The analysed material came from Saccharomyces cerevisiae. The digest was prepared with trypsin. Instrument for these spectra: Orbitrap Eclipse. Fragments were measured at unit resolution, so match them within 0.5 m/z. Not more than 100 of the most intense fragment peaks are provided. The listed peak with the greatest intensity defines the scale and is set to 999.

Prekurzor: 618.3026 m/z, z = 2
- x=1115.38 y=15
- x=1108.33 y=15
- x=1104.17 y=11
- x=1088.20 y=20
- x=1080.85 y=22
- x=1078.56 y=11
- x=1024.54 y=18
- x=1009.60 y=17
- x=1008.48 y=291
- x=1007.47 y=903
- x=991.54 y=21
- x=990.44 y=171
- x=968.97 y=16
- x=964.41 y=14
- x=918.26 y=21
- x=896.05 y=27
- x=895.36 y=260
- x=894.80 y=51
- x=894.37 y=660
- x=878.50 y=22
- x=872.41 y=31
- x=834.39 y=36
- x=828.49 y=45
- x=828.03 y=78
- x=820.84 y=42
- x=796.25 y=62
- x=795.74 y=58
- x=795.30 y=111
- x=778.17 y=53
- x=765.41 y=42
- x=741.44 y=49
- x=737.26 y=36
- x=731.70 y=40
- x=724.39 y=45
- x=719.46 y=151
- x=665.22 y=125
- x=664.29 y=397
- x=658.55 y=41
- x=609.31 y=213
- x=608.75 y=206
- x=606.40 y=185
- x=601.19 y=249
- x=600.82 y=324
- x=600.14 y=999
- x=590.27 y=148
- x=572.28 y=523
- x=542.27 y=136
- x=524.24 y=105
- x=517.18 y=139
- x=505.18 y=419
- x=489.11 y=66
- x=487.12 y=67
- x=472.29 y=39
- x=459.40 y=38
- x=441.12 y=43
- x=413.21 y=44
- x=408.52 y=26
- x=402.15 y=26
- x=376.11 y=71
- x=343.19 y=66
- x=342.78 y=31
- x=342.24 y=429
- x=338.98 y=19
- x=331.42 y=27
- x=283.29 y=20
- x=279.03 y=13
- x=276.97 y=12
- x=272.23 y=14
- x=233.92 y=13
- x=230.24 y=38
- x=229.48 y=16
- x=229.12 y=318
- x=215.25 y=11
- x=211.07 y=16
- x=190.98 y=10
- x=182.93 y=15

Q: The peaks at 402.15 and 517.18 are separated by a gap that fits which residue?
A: Peak-to-peak difference 115.03; matches aspartate (D), residue mass 115.03.

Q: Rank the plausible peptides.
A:
#1 SNEADFMVLPL (99%)

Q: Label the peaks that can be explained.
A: 229.12 y2 | 342.24 y3 | 572.28 y5 | 719.46 y6 | 834.39 y7 | 402.15 b4 | 517.18 b5 | 664.29 b6 | 795.30 b7 | 894.37 b8 | 1007.47 b9 | 990.44 b9-NH3 | 609.31 p-H2O++ | 665.22 b6 isotope | 991.54 b9-NH3 isotope | 1008.48 b9 isotope

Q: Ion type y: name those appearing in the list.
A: y2, y3, y5, y6 and y7.

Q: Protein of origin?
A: Putative ATP-dependent RNA helicase YLR419W (YLR419W, Q06698), residues 887 to 897.

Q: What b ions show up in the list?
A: b4, b5, b6, b7, b8 and b9.